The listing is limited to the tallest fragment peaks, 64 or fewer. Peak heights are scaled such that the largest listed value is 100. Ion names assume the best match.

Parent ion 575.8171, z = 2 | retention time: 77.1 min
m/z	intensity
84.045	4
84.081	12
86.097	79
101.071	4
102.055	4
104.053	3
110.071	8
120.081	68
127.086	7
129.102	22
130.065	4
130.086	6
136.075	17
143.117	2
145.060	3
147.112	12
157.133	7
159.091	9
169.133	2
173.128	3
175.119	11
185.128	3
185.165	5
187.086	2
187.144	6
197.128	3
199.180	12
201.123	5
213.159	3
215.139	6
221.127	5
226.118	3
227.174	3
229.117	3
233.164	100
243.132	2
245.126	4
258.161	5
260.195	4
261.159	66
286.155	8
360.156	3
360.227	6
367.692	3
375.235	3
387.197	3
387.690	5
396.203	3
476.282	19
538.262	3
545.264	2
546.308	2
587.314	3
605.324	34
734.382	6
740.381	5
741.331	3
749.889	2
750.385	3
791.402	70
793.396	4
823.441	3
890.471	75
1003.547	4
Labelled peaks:
- 175.119: y(1)
- 375.235: y(3)
- 476.282: y(4)
- 605.324: y(5)
- 791.402: y(6)
- 396.203: y(6) 2+
- 890.471: y(7)
- 1003.547: y(8)
- 261.159: b(2)
- 360.227: b(3)
- 546.308: b(4)
- 245.126: y(2)-NH3
- 587.314: y(5)-H2O
- 387.197: y(6)-H2O 2+
- 387.690: y(6)-NH3 2+
- 233.164: a(2)
- 173.128: LS-CO internal
- 185.165: IV-CO internal
- 187.144: TL-CO internal
- 197.128: TL-H2O internal
- 201.123: LS internal
- 213.159: IV internal
- 215.139: TL internal
- 258.161: VW-CO internal
- 286.155: VW internal
- 84.045: E-H2O immonium
- 86.097: L/I immonium
- 102.055: E immonium
- 120.081: F immonium
- 159.091: W immonium
Proposed peptide: FIVWETLSR
Estimated confidence: 0.99
Could also be: -
PTMs: none | Mass error: +1.2 ppm | Backbone bonds with an ion: 7 of 8 | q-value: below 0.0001 | Neutral mass: 1149.620 Da | Residues whose order the peaks leave open: L7-S8

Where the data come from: Material from Nasonia vitripennis was analysed. The digesting enzyme was trypsin. Acquisition instrument: Q Exactive HF.